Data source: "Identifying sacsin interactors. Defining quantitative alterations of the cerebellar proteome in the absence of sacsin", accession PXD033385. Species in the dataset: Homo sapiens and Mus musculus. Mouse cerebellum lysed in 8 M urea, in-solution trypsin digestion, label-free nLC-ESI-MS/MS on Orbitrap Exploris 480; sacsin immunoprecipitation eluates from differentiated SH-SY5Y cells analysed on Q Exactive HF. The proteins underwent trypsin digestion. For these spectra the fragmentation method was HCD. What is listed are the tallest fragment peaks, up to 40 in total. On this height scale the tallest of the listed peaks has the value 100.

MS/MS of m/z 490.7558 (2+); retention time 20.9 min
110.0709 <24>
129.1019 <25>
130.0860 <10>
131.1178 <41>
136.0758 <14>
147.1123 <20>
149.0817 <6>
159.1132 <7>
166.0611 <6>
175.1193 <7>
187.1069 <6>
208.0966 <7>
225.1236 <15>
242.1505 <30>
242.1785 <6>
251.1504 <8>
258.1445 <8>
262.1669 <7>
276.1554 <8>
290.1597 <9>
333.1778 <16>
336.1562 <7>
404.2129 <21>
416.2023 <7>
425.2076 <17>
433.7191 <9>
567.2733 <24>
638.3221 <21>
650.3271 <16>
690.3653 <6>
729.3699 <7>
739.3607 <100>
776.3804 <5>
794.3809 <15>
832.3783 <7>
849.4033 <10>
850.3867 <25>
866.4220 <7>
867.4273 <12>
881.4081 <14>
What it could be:
1) LQTAYAGEK (near certain)
Elemental formula: C43H69N11O15; Calculated mass: 979.4975 Da; Precursor mass error: -0.4 ppm; Share of listed intensity explained: 63%; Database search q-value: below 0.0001; Observed mass: 979.497 Da
Peak assignments: y1-H2O at 129.1019, y1-NH3 at 130.0860, imm Y at 136.0758, y1 at 147.1123, b2-NH3 at 225.1236, b2 at 242.1505, y2-H2O at 258.1445, y2 at 276.1554, y3 at 333.1778, int(TAY) at 336.1562, y4 at 404.2129, y8-H2O^2 at 425.2076, y5 at 567.2733, y6 at 638.3221, y7 at 739.3607, y8-H2O at 849.4033, y8-NH3 at 850.3867, y8 at 867.4273